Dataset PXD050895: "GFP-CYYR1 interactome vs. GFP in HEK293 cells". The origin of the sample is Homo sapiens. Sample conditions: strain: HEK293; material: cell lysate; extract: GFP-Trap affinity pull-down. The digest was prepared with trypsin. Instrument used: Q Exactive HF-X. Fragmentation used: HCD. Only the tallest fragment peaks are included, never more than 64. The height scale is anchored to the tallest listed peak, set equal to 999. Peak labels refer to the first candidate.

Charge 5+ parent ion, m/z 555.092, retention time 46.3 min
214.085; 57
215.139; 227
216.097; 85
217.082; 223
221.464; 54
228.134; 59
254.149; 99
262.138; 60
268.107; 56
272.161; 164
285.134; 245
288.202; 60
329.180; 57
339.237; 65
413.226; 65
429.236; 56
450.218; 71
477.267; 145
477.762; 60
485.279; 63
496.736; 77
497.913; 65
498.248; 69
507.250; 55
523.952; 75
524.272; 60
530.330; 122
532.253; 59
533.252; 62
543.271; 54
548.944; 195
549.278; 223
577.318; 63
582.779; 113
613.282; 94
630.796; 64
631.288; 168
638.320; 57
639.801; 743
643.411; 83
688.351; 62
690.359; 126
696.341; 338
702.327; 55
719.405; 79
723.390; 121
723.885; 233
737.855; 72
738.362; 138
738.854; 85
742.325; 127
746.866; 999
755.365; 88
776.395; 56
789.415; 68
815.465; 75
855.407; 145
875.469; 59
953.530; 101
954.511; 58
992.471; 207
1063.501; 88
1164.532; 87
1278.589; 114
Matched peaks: y6 at 719.405, y8 at 953.530, y8(2+) at 477.267, y10(2+) at 577.318, y14(3+) at 523.952, y23(3+) at 875.469, b2 at 285.134, b3 at 413.226, b6 at 696.341, b13(3+) at 507.250
Potential peptides:
- FHKPGENYKTPGYVVTPHTMNLLK (0.90)
PTMs: none | Molecular formula: C128H195N33O34S | Calculated monoisotopic mass: 2770.4265 Da | Share of listed intensity explained: 15% | Bond coverage: 9 of 23 | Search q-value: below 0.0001 | Organism: Homo sapiens | Neutral mass: 2770.424 Da | Order taken from the database: P4-E6, N7-T10, P11-Y13, V15-T16, P17-H18, T19-K24